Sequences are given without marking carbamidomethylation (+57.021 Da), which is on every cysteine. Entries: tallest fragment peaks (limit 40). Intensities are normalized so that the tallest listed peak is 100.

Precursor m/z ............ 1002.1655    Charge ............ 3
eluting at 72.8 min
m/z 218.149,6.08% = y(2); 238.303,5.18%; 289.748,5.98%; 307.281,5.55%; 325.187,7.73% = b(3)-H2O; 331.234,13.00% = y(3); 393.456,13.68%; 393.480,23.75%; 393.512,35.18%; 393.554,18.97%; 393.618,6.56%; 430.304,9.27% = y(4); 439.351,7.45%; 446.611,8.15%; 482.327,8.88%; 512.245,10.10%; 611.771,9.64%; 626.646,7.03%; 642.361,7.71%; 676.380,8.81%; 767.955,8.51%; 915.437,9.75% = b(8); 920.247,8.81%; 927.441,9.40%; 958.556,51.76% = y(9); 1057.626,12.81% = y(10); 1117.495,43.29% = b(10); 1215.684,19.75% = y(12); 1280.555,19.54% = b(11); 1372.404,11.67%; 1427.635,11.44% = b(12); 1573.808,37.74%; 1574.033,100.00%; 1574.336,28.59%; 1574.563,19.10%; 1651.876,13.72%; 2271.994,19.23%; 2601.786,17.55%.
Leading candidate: KDVTNEDLSDYFSQFGTVTDAQIVIAK - 0.90
Calculated monoisotopic mass: 3003.4713 Da
Precursor mass error: +1.1 ppm
Share of listed intensity explained: 31%
Protein: Putative heterogeneous nuclear ribonucleoprotein (A0A3Q0KF16)
Measured neutral mass: 3003.475 Da
Residues the ladder does not order: K1-L8, S9-D10, S13-F15, G16-T17, T19-I23, A26-K27

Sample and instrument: The sample is from Schistosoma mansoni. Conditions of this sample: material: esophageal fragment; time: adult, 45 days after mouse infection. The proteins underwent trypsin digestion.